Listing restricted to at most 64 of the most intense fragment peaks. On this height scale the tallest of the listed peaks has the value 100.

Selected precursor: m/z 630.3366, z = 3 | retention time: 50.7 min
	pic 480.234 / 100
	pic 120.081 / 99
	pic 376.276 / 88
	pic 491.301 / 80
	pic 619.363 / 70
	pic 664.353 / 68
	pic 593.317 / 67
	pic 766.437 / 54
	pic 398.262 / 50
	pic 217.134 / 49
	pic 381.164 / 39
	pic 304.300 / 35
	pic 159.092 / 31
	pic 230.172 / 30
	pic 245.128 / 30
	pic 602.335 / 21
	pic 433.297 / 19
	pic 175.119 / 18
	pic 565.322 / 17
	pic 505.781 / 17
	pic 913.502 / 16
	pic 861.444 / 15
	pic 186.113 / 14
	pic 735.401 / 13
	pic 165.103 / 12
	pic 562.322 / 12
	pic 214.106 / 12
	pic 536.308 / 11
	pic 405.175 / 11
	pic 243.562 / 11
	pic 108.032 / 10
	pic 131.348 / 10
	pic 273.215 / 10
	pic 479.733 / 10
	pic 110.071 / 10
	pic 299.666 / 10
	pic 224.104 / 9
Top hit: [TMT6plex]-C[Trioxidation]VLAAGSPFFQDK[TMT6plex]
P(correct): 90%
Mods: a TMT 6/10/11-plex tag on the N-terminus, trioxidation on C1 and a TMT 6/10/11-plex tag on K13
Formula: C79[13C]8H135N17[15N]2O25S
Precursor mass error: +3.9 ppm
Matched intensity: 74%
Bonds covered: 11 of 12
Precursor neutral mass: 1887.988 Da
Order not fixed by the main ion series: G6-S7
Identified fragments: [(376.276, "y1"), (491.301, "y2"), (619.363, "y3"), (766.437, "y4"), (913.502, "y5"), (505.781, "y6++"), (381.164, "b1"), (480.234, "b2"), (593.317, "b3"), (664.353, "b4"), (735.401, "b5"), (602.335, "y3-NH3"), (861.444, "b7-H2O"), (565.322, "a3"), (217.134, "int. PF-CO"), (245.128, "int. PF"), (120.081, "immonium F"), (230.172, "tag ion")]

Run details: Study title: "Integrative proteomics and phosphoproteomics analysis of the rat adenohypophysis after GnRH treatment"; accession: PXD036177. Organism: Rattus norvegicus. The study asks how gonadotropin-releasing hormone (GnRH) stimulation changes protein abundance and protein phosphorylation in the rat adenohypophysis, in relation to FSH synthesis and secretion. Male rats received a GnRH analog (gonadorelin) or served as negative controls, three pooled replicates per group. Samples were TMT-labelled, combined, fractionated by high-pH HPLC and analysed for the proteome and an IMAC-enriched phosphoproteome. Recorded for this sample: material: adenohypophysis; multiplexed conditions: negative control and GnRH (gonadorelin) treated. Enzymatic digestion was performed using trypsin. Measured on Q Exactive HF (HCD).